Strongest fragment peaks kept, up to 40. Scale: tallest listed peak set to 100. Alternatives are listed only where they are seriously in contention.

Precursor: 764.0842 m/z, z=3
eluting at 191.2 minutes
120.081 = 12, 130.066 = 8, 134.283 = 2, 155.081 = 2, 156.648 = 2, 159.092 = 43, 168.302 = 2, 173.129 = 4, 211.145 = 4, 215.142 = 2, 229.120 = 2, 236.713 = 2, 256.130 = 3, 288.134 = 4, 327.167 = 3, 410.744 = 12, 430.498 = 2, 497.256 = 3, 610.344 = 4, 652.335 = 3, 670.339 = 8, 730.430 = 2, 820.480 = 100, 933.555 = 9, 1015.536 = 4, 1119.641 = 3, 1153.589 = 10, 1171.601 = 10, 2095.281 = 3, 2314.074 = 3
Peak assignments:
497.256: y4
610.344: y5 +L
820.480: y7 +PL
410.744: y7++
1119.641: y9 +WI
155.081: b2 +PG
256.130: b3 +T
327.167: b4 +A
670.339: b7 +LET
1171.601: b12
652.335: b7-H2O
1153.589: b12-H2O
211.145: int. IP
288.134: int. TW
120.081: immonium F
159.092: immonium W
Ranked matches:
1. PGTALETPVGFTWIPLLQHGR | strong
Chemical formula: C107H164N28O28
Theoretical neutral mass: 2289.2270 Da
Species: Homo sapiens
Precursor neutral mass: 2289.231 Da

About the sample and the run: The specimen is from Homo sapiens. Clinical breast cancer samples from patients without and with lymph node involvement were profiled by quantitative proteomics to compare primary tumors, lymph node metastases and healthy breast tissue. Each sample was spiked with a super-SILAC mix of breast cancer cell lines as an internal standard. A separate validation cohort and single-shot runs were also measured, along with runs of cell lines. The sample: strain: MCF7; material: cell line. The digesting enzyme was trypsin. Method used for fragmentation: HCD.